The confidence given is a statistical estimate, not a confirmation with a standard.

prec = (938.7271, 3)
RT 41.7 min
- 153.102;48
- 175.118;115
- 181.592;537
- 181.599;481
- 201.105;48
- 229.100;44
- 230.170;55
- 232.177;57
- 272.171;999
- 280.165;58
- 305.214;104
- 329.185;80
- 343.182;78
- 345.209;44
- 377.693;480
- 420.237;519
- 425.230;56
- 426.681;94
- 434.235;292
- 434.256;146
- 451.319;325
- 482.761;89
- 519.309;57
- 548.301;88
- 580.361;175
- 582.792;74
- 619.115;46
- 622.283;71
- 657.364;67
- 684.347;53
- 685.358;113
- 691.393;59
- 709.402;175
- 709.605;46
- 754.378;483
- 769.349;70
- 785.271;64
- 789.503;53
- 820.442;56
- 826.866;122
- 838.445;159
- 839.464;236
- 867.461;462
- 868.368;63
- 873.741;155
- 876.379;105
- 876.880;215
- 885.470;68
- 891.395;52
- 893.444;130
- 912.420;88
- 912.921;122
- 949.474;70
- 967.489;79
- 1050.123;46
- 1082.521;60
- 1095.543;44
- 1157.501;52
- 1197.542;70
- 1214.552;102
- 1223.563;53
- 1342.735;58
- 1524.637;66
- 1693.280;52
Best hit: [TMTpro]-EGGHS[Phospho]LPMS[Phospho]QEDDEEEEK[TMTpro]
How sure: 0.99
PTMs: a TMTpro tag on the N-terminus, phosphorylation on S5, phosphorylation on S9 and a TMTpro tag on K18; Calculated monoisotopic mass: 2813.1637 Da; Mass error: -1.5 ppm; Cleavages seen: 11 of 17; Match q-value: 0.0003; From protein: Histidine-rich calcium-binding protein (Hrc, Q9WVE4); Neutral mass: 2813.159 Da; Order not fixed by the main ion series: L6-E11
Peak identities:
201.105 → internal PM-CO
229.100 → internal PM
305.214 → intact tag
343.182 → b4 2+
377.693 → b5-H3PO4 2+
426.681 → b5 2+
434.235 → b6-H3PO4 2+
434.256 → b1
451.319 → y1
482.761 → b7-H3PO4 2+
548.301 → b3
580.361 → y2
657.364 → a4
685.358 → b4
691.393 → y3-H2O
709.402 → y3
754.378 → b5-H3PO4
820.442 → y4-H2O
838.445 → y4
867.461 → b6-H3PO4
876.379 → y12-H3PO4 2+
876.880 → y12-H3PO4 2+ iso1
949.474 → y5-H2O
967.489 → y5
1082.521 → y6
1197.542 → y7

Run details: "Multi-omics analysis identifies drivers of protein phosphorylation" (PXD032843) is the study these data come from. Origin (species): Mus musculus. Experimental condition: strain: Collaborative Cross strains (mixed in multiplex); material: heart; treatment: fasted 6 hours; extract: Fe-NTA phosphopeptide enrichment; multiplexed samples: male and female mice of 58 Collaborative Cross strains plus pooled reference. Digestion was done with trypsin. Fragment ions were generated by HCD.